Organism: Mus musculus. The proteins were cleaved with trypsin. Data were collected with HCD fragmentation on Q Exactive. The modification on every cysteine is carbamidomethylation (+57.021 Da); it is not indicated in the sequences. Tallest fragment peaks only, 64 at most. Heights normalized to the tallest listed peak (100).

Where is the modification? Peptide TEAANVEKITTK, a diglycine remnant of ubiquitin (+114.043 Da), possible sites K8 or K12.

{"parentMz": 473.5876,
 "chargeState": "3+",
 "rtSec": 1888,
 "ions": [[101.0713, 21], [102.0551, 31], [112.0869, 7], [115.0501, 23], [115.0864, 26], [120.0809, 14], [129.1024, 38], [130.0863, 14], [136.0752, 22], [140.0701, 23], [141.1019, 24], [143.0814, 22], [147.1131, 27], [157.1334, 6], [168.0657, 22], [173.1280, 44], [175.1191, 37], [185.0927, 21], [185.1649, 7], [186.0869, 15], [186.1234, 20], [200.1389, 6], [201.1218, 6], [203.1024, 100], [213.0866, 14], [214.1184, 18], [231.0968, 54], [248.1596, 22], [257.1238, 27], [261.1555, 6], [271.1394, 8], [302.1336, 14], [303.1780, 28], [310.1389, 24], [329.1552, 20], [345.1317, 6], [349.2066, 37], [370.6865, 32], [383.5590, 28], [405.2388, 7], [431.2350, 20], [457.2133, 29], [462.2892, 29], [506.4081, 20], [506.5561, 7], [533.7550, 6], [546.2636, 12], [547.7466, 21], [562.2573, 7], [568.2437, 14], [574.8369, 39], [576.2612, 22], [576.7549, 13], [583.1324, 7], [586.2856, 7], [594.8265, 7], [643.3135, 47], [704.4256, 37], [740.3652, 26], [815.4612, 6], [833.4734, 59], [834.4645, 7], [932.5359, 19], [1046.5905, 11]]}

The ion evidence from y(1)+ at 147.1131, y(3)+ at 349.2066 and y(4)+ at 462.2892 matches a modified K8 and not a modification on K12. K8 carries the modification: TEAANVEK(+114.04)ITTK.

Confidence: secure, 99%
Fragment annotation:
imm E 102.0551
y(1)-H2O+ 129.1024
y(1)-NH3+ 130.0863
y(1)+ 147.1131
a(2)+ 203.1024
b(2)-H2O+ 213.0866
b(2)+ 231.0968
y(2)+ 248.1596
int. AAN 257.1238
b(3)+ 302.1336
y(3)+ 349.2066
y(4)+ 462.2892
b(6)+ 586.2856
y(10)++ 594.8265
y(5)+ 704.4256
y(6)-H2O+ 815.4612
y(6)+ 833.4734
y(7)+ 932.5359
y(8)+ 1046.5905